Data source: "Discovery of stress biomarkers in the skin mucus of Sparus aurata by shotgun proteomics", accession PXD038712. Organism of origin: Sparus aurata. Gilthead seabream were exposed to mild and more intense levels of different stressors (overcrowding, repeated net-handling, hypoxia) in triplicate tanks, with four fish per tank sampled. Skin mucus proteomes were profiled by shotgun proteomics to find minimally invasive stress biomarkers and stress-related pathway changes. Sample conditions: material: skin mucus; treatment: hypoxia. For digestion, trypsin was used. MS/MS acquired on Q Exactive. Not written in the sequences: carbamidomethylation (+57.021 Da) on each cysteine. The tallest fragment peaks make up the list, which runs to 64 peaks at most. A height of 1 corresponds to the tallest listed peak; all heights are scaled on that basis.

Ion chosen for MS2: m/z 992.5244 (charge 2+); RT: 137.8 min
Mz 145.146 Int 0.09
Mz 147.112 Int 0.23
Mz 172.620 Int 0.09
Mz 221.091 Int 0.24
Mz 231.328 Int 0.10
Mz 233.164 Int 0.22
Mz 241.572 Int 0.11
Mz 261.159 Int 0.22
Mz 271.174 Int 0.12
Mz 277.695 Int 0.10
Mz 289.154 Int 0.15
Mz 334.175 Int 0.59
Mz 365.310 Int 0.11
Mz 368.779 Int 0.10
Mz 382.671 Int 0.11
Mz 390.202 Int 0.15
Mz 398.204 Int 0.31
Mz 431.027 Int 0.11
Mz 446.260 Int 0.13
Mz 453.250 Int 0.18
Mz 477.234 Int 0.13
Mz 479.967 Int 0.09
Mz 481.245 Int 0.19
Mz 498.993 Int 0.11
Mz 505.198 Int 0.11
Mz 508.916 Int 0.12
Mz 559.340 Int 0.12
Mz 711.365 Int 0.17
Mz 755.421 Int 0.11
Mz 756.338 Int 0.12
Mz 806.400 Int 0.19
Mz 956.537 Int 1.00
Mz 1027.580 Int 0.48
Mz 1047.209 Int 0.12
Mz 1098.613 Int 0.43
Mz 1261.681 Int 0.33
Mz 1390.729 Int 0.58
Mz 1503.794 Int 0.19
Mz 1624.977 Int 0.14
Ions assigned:
147.112 y1
446.260 y4
559.340 y5
956.537 y9
1027.580 y10
1098.613 y11
1261.681 y12
1390.729 y13
1503.794 y14
221.091 b2
334.175 b3
481.245 b4
453.250 a4
233.164 internal-IF-CO
261.159 internal-IF
390.202 internal-FLE
398.204 internal-APTQ
477.234 internal-LEYA
ID: GYIFLEYAAPTQALEAVK
Est. probability: 99%
Competing matches: none close
Mods: none
Chemical formula: C94H142N20O27
Theoretical neutral mass: 1983.0353 Da
Precursor mass error: -0.5 ppm
Bond coverage: 11 of 17
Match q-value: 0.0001
Protein's organism: Sparus aurata